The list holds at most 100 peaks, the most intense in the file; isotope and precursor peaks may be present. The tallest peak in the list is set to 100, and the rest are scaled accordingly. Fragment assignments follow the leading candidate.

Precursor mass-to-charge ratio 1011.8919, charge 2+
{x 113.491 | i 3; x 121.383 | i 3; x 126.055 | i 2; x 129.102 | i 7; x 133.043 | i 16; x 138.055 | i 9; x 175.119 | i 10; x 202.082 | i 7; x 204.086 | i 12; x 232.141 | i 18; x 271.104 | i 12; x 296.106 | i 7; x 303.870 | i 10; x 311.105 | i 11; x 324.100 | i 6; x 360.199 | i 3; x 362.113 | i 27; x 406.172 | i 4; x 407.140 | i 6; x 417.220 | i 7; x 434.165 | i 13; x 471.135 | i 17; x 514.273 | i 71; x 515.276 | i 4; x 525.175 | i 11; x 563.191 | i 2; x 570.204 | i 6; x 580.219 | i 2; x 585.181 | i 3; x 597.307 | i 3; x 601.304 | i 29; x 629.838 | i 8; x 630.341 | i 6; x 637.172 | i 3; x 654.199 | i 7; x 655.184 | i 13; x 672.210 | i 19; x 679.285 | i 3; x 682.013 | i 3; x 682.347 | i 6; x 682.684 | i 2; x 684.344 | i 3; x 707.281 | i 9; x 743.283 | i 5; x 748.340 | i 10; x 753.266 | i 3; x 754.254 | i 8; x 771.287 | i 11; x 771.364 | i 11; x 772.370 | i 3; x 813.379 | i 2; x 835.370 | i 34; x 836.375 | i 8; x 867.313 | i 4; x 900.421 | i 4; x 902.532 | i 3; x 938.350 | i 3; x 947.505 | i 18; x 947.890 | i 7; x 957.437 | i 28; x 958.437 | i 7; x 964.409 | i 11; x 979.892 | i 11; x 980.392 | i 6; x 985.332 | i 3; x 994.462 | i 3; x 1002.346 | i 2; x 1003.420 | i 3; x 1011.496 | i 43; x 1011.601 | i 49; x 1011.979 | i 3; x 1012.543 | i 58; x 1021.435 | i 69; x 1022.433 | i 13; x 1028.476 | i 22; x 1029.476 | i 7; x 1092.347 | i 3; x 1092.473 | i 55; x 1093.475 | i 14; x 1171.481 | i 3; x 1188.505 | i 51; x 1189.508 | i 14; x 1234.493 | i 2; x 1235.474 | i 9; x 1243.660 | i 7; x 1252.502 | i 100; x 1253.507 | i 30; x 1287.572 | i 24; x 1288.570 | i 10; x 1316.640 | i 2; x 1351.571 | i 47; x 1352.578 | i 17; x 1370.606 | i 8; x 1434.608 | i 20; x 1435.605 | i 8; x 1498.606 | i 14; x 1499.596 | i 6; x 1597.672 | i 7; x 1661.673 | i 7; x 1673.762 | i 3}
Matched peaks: y1 at 175.12, y2 at 232.14, y3 at 360.20, y4 at 417.22, y5 at 514.27, y6 at 601.30, y7 at 748.34, y8 at 835.37, y9 at 964.41, y10 at 1021.44, y11 at 1092.47, y12 at 1252.50, y13 at 1351.57, y14 at 1498.61, y15 at 1661.67, b2 at 202.08, b3 at 362.11, b4 at 525.18, b5 at 672.21, b8 at 1002.35, y7-CH4SO at 684.34, y9-CH4SO at 900.42, y10-CH4SO at 957.44, y10-H2O at 1003.42, y11-CH4SO at 1028.48, y12-CH4SO at 1188.51, y12-H2O at 1234.49, y12-NH3 at 1235.47, y13-CH4SO at 1287.57, y14-CH4SO at 1434.61, y15-CH4SO at 1597.67, b5-H2O at 654.20, b5-NH3 at 655.18, b6-CH4SO at 707.28, b6-H2O at 753.27, b6-NH3 at 754.25, b7-CH4SO at 867.31, b8-CH4SO at 938.35, precursor-CH4SO++ at 979.89, internal-C[+57.0215]Y-CO at 296.11, internal-YM[+15.9949] at 311.11, internal-C[+57.0215]Y at 324.10, internal-M[+15.9949]VC[+57.0215] at 407.14, internal-C[+57.0215]YM[+15.9949] at 471.14, internal-C[+57.0215]YM[+15.9949]V at 570.20, internal-NC[+57.0215]YM[+15.9949] at 585.18, C(cam) immonium at 133.04, y5 13C at 515.28, y8 13C at 836.38, y10-CH4SO 13C at 958.44, precursor-CH4SO++ 13C at 980.39, y10 13C at 1022.43, y11-CH4SO 13C at 1029.48, y11 13C at 1093.48, y12-CH4SO 13C at 1189.51, y12 13C at 1253.51, y13-CH4SO 13C at 1288.57, y13 13C at 1352.58, y14-CH4SO 13C at 1435.61
Shortlist:
* SNC[+57.0215]YM[+15.9949]VC[+57.0215]AGESM[+15.9949]SPGQGR	99%
Mods: carbamidomethylation on C3, oxidation on M5, carbamidomethylation on C7 and oxidation on M12
Formula: C77H123N25O31S4
Monoisotopic mass: 2021.7700 Da
Share of listed intensity explained: 73%
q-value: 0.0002
Taxon: Homo sapiens
Precursor neutral mass: 2021.769 Da
Residues whose order the peaks leave open: S1-N2

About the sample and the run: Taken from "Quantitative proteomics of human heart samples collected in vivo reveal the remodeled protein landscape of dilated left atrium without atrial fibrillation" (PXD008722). Sample origin: Homo sapiens. Recorded for this sample: material: right atrium biopsy; clinical group: mitral valve regurgitation; fraction: 7. Proteins were proteolysed with trypsin. Instrument: Q Exactive; fragmentation: HCD.